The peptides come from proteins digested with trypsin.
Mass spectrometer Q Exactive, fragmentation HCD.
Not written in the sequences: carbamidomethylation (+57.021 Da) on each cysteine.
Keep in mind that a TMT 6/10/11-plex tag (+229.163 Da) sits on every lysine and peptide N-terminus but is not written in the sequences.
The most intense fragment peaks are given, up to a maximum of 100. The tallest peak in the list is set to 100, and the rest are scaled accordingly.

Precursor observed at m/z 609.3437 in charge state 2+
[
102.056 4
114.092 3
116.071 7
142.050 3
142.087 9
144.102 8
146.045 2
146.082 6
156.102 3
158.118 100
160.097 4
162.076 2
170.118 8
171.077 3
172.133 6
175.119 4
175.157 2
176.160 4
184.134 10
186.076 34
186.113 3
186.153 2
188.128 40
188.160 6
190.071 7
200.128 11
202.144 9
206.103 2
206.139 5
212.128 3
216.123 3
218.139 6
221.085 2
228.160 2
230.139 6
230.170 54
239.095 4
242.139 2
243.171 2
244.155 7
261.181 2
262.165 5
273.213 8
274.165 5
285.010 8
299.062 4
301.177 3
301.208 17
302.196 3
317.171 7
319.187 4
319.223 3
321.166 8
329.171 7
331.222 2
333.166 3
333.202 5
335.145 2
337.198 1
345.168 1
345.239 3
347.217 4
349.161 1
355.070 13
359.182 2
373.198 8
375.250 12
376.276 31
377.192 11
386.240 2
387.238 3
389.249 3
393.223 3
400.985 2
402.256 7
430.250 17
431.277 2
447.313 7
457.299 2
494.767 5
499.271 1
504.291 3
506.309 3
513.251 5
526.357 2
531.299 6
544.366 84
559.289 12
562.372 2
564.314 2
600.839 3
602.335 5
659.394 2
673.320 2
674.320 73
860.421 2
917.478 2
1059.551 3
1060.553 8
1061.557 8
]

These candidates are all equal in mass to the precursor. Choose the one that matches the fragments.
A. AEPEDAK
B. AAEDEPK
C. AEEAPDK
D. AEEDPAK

Pick D, AEEDPAK.

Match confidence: very strong
Ions assigned: y1 376.28; y2 447.31; y3 544.37; y4 659.39; y6 917.48; b1 301.21; b2 430.25; b3 559.29; b4 674.32; y3-H2O 526.36; a1 273.21; a2 402.26; a3 531.30; immonium E 102.06; cleaved tag 230.17